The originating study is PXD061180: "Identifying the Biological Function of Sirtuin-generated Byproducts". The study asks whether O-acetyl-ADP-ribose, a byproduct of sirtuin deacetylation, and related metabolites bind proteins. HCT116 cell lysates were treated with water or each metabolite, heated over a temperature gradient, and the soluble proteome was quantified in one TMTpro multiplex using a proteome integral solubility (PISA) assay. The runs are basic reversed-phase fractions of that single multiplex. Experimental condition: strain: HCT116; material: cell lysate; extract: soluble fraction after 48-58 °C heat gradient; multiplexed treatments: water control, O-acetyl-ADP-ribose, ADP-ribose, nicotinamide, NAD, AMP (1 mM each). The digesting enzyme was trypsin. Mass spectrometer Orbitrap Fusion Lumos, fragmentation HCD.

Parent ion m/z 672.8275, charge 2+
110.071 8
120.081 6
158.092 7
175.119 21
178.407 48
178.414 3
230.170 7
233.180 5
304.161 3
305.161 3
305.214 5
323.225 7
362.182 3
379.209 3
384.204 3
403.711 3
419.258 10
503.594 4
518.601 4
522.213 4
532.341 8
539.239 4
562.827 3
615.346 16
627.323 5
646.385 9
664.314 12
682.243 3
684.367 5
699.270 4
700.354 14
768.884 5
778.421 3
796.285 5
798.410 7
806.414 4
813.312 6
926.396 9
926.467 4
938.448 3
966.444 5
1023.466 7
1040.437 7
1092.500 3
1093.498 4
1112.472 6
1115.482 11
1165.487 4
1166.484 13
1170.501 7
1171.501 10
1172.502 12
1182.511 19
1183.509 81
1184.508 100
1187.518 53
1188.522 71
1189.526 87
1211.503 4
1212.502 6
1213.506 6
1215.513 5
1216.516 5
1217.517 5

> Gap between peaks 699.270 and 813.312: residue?
The two peaks differ by 114.042; this matches asparagine (N), residue mass 114.043.

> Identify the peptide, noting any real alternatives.
(tmtpro)-NLNC(cam)C(cam)GFR
Conf.: near certain, 99%

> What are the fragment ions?
120.081: F immonium; 158.092: y1-NH3+; 175.119: y1+; 305.161: y2-NH3+; 305.214: cleaved tag; 362.182: y3-NH3+; 379.209: y3+; 419.258: b1+; 522.213: y4-NH3+; 532.341: b2+; 539.239: y4+; 646.385: b3+; 664.314: prec-NH3++; 682.243: y5-NH3+; 699.270: y5+; 778.421: a4+; 796.285: y6-NH3+; 806.414: b4+; 813.312: y6+; 926.396: y7+; 938.448: a5+; 966.444: b5+; 1023.466: b6+

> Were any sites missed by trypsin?
None were missed.

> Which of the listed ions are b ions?
b1, b2, b3, b4, b5 and b6.

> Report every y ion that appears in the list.
y1, y3, y4, y5, y6 and y7.